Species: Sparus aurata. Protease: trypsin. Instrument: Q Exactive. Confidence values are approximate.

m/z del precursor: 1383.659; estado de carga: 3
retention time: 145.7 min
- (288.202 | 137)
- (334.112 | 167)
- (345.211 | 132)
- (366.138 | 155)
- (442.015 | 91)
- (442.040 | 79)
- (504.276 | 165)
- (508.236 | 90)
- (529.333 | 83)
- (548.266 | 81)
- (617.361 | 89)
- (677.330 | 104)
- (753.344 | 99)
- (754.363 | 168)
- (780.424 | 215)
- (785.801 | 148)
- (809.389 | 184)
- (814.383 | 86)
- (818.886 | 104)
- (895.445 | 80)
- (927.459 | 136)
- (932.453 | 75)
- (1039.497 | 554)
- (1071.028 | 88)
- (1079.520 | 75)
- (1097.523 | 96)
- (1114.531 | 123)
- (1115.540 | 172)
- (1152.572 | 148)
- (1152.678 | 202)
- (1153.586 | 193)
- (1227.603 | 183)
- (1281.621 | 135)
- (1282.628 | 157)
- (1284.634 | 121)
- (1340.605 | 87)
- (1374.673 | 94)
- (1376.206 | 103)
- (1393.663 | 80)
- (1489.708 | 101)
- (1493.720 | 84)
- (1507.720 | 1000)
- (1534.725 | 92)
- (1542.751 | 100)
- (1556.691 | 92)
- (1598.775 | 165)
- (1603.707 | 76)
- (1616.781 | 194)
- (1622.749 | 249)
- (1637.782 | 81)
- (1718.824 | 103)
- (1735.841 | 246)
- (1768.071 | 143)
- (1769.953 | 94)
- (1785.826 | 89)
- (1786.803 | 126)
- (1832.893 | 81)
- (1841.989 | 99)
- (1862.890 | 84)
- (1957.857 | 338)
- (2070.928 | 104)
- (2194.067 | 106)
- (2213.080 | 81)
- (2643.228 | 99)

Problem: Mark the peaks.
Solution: {"288.202": "y2", "504.276": "y4", "617.361": "y5", "780.424": "y6", "895.445": "y7", "1039.497": "y9", "1152.572": "y10", "1281.621": "y11", "1507.720": "y13", "754.363": "y13^2", "1622.749": "y14", "1785.826": "y15", "1957.857": "y17", "2070.928": "y18", "508.236": "b9^2", "1114.531": "b10", "1227.603": "b11", "1284.634": "b12", "1534.725": "b14", "1862.890": "b17", "1393.663": "y12-NH3", "1489.708": "y13-H2O", "677.330": "b13-H2O^2", "809.389": "b15-H2O^2", "1282.628": "y11 13C"}

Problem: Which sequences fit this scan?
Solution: LPC[Carbamidomethyl]SFATHTVLGSYTVQSELGDYDPEELGSDYISELR
Confidence in the match: 0.90
Competing matches: none close